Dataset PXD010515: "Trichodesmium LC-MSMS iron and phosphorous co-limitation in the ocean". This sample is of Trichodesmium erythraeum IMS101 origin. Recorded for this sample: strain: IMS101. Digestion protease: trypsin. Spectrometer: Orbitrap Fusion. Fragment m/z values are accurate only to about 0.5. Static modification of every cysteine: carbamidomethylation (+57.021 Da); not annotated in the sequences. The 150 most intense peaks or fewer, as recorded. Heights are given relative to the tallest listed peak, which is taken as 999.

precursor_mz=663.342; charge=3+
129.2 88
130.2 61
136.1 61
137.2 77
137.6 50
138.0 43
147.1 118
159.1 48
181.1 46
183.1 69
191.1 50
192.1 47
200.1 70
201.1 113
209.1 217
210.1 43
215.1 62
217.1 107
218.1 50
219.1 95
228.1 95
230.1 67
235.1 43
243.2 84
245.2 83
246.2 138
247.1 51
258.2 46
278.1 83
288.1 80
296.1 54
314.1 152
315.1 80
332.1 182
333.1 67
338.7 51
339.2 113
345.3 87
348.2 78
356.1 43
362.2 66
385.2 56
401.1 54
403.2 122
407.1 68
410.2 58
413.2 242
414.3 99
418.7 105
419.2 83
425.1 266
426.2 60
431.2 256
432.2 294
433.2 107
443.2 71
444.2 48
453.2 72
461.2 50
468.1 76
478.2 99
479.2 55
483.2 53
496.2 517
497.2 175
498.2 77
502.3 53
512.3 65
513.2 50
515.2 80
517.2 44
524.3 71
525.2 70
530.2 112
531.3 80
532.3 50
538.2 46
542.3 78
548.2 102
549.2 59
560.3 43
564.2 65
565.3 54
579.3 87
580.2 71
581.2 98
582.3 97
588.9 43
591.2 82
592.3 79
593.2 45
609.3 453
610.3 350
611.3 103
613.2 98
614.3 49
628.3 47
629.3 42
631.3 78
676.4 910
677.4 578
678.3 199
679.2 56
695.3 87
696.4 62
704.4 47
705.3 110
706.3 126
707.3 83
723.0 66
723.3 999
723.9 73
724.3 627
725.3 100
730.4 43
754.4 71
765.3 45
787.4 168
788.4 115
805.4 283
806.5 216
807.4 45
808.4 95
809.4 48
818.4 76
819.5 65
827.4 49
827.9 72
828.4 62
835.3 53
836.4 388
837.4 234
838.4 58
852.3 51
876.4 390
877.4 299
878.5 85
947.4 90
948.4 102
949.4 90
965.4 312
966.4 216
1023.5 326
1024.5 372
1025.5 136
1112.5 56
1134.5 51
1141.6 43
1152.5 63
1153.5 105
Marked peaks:
147.1 → y1
246.2 → y2
345.3 → y3
432.2 → y4
579.3 → y5
676.4 → y6
805.4 → y7
403.2 → y7²⁺
876.4 → y8
1023.5 → y9
512.3 → y9²⁺
1152.5 → y10
209.1 → b2
296.1 → b3
425.1 → b4
496.2 → b5
609.3 → b6
723.3 → b7
836.4 → b8
418.7 → b8²⁺
965.4 → b9
483.2 → b9²⁺
1112.5 → b10
228.1 → y2-H2O
787.4 → y7-H2O
278.1 → b3-H2O
407.1 → b4-H2O
478.2 → b5-H2O
591.2 → b6-H2O
706.3 → b7-NH3
818.4 → b8-H2O
947.4 → b9-H2O
581.2 → a6
695.3 → a7
808.4 → a8
705.3 → b13²⁺ or b7-H2O
426.2 → b4+i
433.2 → y4+i
497.2 → b5+i
837.4 → b8+i
966.4 → b9+i
Best candidate: AHSEAINLEFAEPFSVVK
Assignment confidence: secure
Alternative assignments: n/a
Intensity explained: 45%
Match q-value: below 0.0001
From protein: Aspartate-semialdehyde dehydrogenase (asd, Q118P3)
Location: 242-259
Protein's organism: Trichodesmium erythraeum